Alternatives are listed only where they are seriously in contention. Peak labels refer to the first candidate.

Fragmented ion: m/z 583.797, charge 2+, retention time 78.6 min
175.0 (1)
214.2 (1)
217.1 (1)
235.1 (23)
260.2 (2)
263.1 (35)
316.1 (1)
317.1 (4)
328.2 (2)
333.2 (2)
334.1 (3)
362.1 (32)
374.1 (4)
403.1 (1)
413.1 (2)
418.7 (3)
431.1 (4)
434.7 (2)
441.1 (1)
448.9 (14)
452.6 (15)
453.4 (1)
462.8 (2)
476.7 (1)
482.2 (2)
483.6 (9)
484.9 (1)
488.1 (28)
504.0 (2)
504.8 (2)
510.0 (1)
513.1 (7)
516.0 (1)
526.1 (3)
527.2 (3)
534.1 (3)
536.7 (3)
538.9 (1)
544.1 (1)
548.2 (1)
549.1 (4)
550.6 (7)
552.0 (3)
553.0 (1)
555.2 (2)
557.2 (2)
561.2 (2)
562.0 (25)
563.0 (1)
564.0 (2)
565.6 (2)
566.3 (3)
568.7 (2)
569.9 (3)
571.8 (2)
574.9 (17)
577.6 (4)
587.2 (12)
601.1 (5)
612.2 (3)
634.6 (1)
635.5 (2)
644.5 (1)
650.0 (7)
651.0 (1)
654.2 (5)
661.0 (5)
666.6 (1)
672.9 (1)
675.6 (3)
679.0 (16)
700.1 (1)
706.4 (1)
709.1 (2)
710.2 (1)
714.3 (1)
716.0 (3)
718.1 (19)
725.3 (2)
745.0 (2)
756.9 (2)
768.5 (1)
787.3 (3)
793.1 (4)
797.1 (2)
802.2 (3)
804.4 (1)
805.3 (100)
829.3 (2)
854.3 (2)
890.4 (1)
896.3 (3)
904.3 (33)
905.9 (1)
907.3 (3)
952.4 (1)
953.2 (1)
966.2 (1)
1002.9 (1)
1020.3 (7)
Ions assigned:
260.2 → y2 +LK
374.1 → y3 +N
488.1 → y4 +N
587.2 → y5 +V
718.1 → y6 +M
805.3 → y7 +S
904.3 → y8 +V
452.6 → y8²⁺
526.1 → y9²⁺ +F
263.1 → b2 +DF
362.1 → b3 +V
448.9 → b4 +S
679.0 → b6 +MV
793.1 → b7 +N
907.3 → b8 +N
1020.3 → b9 +L
787.3 → y7-H2O
431.1 → b4-H2O
562.0 → b5-H2O
661.0 → b6-H2O
235.1 → a2
334.1 → a3
574.9 → prec-H2O²⁺
563.0 → b5-H2O 13C
Ranking:
1. DFVSMVNNLK: 99%
PTMs: none; Chemical formula: C51H83N13O16S; Theoretical neutral mass: 1165.5801 Da; Share of listed intensity explained: 71%; Backbone bonds with an ion: 9 of 9; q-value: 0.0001

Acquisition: The sample was digested using trypsin. Acquisition: CID on Orbitrap Fusion Lumos. MS2 resolution: low (0.5 m/z tolerance).